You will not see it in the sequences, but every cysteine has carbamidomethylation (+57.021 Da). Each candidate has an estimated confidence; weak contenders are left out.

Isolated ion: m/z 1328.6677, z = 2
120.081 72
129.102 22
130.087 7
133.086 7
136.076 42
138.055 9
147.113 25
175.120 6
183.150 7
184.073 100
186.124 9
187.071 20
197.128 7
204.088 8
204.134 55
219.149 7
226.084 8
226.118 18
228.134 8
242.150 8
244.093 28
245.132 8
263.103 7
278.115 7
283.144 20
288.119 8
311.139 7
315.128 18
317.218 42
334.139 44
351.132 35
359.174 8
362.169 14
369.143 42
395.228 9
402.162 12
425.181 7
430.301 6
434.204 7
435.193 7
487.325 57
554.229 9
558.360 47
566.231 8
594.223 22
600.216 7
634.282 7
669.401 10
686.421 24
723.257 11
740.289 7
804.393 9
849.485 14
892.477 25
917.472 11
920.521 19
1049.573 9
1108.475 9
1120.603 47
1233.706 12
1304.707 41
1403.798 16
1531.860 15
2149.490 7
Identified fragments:
  147.113 y1 +K
  204.134 y2 +G
  317.218 y3 +I
  430.301 y4 +L
  487.325 y5 +G
  558.360 y6 +A
  686.421 y7 +Q
  849.485 y8 +Y
  920.521 y9 +A
  1049.573 y10 +E
  1120.603 y11 +A
  1304.707 y13 +AI
  1403.798 y14 +V
  1531.860 y15 +Q
  187.071 b2 +GE
  334.139 b3 +F
  740.289 b6 +YNE
  129.102 y1-18
  130.087 y1-17
  186.124 y2-18
  669.401 y7-17
  594.223 b5-17
  723.257 b6-17
  1108.475 b10-17
  226.084 NE-18 internal
  228.134 NL internal
  242.150 LQ internal
  244.093 NE internal
  278.115 YN internal
  283.144 FY-28 internal
  288.119 EAS internal
  311.139 FY internal
  315.128 NEA internal
  402.162 NEAS internal
  425.181 FYN internal
  434.204 AYQA internal
  554.229 EFYN internal
  120.081 imm F
  136.076 imm Y
Candidates:
1. GEFYNEASNLQVAIAEAYQAGLIGK 99%
Mods: none
Calculated mass: 2655.3180 Da
Precursor mass error: +1.1 ppm
Matched intensity: 69%
Backbone bonds with an ion: 17 of 24
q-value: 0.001
Observed mass: 2655.321 Da
Stretches of unproven order: G1-E2, Y4-E6, A7-L10, A13-I14

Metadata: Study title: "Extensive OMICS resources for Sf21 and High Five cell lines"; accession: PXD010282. Organisms in this study: Spodoptera frugiperda and Trichoplusia ni. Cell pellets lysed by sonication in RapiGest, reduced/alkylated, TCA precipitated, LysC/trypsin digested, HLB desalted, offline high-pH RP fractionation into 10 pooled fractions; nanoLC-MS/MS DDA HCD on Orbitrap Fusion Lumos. The digesting enzyme was trypsin. Note that fragments of known charge are reported as if singly charged.